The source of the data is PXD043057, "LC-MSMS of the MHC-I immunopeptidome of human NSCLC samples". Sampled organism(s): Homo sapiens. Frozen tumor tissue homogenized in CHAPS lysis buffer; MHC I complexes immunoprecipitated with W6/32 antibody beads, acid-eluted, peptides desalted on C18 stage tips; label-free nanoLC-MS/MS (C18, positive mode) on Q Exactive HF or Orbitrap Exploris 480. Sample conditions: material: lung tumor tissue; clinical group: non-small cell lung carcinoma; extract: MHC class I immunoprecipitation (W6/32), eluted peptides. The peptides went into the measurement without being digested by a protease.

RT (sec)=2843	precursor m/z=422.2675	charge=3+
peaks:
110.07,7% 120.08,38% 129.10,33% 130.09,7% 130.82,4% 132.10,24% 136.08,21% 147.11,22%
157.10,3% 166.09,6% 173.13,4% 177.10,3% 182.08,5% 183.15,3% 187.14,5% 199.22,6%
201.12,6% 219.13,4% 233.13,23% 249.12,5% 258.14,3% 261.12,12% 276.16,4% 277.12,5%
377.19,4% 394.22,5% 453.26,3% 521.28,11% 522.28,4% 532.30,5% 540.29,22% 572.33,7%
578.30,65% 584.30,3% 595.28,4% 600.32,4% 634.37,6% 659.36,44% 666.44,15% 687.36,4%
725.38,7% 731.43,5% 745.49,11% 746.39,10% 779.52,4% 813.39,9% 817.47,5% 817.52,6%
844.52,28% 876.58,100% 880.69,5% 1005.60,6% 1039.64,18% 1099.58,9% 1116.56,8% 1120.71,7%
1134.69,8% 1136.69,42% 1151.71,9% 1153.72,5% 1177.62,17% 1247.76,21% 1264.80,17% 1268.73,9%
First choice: KPYPLHRIKL
Reliability: very strong
Alternative assignments: nothing close
Modifications: none
Formula: C61H101N17O12
Share of listed intensity explained: 31%
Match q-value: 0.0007
Organism: Homo sapiens
Residues the ladder does not order: H6-R7
Peak annotations:
- 132.10: y1
- 187.14: y3++
- 666.44: y5
- 779.52: y6
- 876.58: y7
- 1039.64: y8
- 1136.69: y9
- 1005.60: b8
- 745.49: int. PLHRIK
- 110.07: imm(H)
- 136.08: imm(Y)